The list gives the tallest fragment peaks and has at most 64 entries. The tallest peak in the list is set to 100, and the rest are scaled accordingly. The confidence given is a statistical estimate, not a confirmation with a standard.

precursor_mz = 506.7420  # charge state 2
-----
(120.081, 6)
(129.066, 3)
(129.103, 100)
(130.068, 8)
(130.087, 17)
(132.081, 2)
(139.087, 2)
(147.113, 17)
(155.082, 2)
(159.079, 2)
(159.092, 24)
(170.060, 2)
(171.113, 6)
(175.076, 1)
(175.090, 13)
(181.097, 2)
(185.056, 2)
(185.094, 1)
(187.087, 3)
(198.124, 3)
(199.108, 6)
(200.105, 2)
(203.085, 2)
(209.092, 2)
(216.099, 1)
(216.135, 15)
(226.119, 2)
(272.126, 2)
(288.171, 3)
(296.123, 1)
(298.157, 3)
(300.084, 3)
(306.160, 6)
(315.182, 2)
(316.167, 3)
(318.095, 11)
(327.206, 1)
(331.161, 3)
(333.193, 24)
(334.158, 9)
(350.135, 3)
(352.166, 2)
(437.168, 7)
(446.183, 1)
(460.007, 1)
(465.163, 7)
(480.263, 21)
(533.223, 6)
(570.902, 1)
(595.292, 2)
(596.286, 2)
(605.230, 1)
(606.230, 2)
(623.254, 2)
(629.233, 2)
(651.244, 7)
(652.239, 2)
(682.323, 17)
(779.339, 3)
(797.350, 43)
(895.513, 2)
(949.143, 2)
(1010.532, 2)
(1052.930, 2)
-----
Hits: {"SKDSDFWK": 0.99}
Modifications: none
Elemental formula: C46H65N11O15
Monoisotopic mass: 1011.4662 Da
Bond coverage: 6 of 7
Protein: Protein OS-9 (OS9, Q13438)
Protein positions: 306-313
Taxon: Homo sapiens
Observed mass: 1011.469 Da
Fragment matches: 129.103 [y1-H2O] | 797.350 [y6] | 333.193 [y2] | 159.092 [immonium W] | 480.263 [y3] | 130.087 [y1-NH3] | 682.323 [y5] | 147.113 [y1] | 216.135 [b2] | 318.095 [int(DSD)] | 334.158 [int(FW)] | 465.163 [int(DSDF)] | 199.108 [b2-NH3] | 120.081 [immonium F] | 533.223 [b5] | 306.160 [int(FW-CO)] | 198.124 [b2-H2O] | 300.084 [int(DSD-H2O)] | 316.167 [y2-NH3] | 331.161 [b3] | 779.339 [y6-H2O] | 350.135 [int(SDF)] | 595.292 [y4] | 315.182 [y2-H2O]

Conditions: Sample species: Homo sapiens. Acquired with HCD fragmentation.